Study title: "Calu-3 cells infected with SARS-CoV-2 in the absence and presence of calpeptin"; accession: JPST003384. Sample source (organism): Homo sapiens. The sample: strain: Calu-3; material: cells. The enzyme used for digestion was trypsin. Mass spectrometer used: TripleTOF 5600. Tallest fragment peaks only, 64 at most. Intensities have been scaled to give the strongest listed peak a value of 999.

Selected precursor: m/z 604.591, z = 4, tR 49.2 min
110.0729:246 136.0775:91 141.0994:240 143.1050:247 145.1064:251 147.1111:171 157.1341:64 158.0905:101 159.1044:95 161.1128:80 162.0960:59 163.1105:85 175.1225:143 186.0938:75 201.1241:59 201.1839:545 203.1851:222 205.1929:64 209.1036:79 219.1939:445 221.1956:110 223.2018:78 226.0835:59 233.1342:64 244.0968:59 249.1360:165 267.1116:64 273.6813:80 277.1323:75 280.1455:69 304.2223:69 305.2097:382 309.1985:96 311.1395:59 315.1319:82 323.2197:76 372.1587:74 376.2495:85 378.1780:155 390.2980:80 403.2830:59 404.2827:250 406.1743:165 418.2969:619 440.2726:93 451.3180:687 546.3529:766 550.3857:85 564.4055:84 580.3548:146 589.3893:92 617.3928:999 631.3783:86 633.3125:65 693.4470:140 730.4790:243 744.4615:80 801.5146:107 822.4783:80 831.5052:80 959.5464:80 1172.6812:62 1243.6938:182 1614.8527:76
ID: [+304.2054]-LQALANEQAAAAHELEK[+304.2054]
Conf.: very strong, 99%
PTMs: an iTRAQ 8-plex tag on the N-terminus and an iTRAQ 8-plex tag on K17; Formula: C91[13C]14H175N29[15N]2O33; Calculated mass: 2414.3379 Da; Bonds covered: 11 of 16; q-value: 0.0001; Protein: Kinectin (KTN1, Q86UP2); Organism: Homo sapiens
Fragment matches: 110.0729 (immonium H) | 209.1036 (int(AH)) | 315.1319 (int(ANE)) | 390.2980 (a(1)) | 418.2969 (b(1)) | 451.3180 (y(1)) | 546.3529 (b(2)) | 580.3548 (y(2)) | 589.3893 (a(3)) | 617.3928 (b(3)) | 693.4470 (y(3)) | 730.4790 (b(4)) | 801.5146 (b(5)) | 822.4783 (y(4)) | 959.5464 (y(5)) | 1243.6938 (b(9)) | 1614.8527 (y(12))